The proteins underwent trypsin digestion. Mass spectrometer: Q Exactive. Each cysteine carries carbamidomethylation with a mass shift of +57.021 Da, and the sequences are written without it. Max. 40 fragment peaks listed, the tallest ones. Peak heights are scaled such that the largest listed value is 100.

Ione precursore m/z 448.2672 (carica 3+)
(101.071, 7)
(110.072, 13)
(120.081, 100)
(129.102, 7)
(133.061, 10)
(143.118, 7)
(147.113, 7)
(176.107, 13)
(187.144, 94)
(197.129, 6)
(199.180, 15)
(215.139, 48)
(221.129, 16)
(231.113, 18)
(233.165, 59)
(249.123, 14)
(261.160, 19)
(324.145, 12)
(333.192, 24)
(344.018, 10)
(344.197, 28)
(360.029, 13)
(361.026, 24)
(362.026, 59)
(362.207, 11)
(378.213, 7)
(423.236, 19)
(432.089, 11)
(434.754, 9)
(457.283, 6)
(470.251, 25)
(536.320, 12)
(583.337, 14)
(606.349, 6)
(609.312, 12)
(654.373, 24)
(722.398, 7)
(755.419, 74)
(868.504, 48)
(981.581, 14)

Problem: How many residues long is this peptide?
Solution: 11 residues.

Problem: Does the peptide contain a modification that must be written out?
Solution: No.

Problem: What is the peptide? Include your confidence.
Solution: IFTLITALHWK (probable, 90%) or LFTLITALHWK (outside chance, 5%)
The sequence fits with Ile and with Leu.

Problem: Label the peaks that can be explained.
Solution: immonium F at 120.08, int. TL-CO at 187.14, y6 at 755.42, a2 at 233.17, y7 at 868.50, int. TL at 215.14, b3-H2O at 344.20, y3 at 470.25, y2 at 333.19, y5 at 654.37, b2 at 261.16, int. TALH at 423.24, int. FT-H2O at 231.11, int. FT-CO at 221.13, y4 at 583.34, y8 at 981.58, int. FT at 249.12, immonium H at 110.07, int. HW at 324.15, b3 at 362.21, y7²⁺ at 434.75, y1 at 147.11, y6²⁺ at 378.21, y1-H2O at 129.10, b4-H2O at 457.28, int. TL-H2O at 197.13, y10-H2O²⁺ at 606.35

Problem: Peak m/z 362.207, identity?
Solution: It is b3 at m/z 362.207: the first 3 residues (IFT), charge 1+.

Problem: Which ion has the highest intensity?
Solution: m/z 120.081, ion immonium F, the immonium ion of phenylalanine.

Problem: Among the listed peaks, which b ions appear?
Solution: b2 and b3.

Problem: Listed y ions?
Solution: y1, y2, y3, y4, y5, y6, y7 and y8.